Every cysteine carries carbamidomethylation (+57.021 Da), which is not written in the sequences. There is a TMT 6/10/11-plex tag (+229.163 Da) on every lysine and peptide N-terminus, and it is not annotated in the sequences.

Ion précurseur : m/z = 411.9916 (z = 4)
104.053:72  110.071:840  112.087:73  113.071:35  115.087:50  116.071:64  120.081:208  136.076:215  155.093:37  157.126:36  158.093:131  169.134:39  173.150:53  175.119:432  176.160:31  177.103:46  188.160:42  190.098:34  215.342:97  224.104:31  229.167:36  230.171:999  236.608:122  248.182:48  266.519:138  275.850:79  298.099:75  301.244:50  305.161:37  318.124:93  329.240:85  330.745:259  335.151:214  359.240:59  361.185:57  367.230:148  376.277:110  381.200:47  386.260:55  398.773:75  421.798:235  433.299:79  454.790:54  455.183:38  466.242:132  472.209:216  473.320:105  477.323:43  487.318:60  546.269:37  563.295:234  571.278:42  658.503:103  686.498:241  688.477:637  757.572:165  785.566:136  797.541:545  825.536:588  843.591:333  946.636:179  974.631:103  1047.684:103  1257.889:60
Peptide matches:
1. VKVGMTVHCR (secure, 99%)
Chemical formula: C65[13C]8H127N19[15N]2O17S2 | Theoretical neutral mass: 1643.9369 Da | Mass error: +0.2 ppm | Matched intensity: 44% | Cleavages seen: 9 of 9 | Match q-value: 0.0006 | Observed mass: 1643.937 Da | Order not fixed by the main ion series: none
Peak annotations:
- 104.053: imm(M)
- 110.071: imm(H)
- 112.087: imm(R-NH3)
- 158.093: y1-NH3
- 175.119: y1
- 230.171: cleaved tag
- 236.608: y3 2+
- 301.244: a1
- 318.124: y2-NH3
- 329.240: b1
- 335.151: y2
- 421.798: b4 2+
- 455.183: y3-NH3
- 472.209: y3
- 487.318: b5 2+
- 571.278: y4
- 658.503: a2
- 686.498: b2
- 757.572: a3
- 785.566: b3

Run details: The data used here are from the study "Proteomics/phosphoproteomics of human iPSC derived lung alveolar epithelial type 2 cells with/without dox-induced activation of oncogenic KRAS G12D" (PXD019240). Source organism: Homo sapiens. Recorded for this sample: strain: iPSC line with NKX2-1 GFP and SFTPC tdTomato reporters; material: iPSC-derived alveolar epithelial type 2 cells; genotype: doxycycline-inducible KRAS G12D in AAVS1; extract: whole proteome; tmt mix: doxycycline vs vehicle. Digestion protease: trypsin. The experiment used Q Exactive HF-X as its mass spectrometer. Processing: isotope clusters collapsed and converted to charge 1; other peaks left as measured.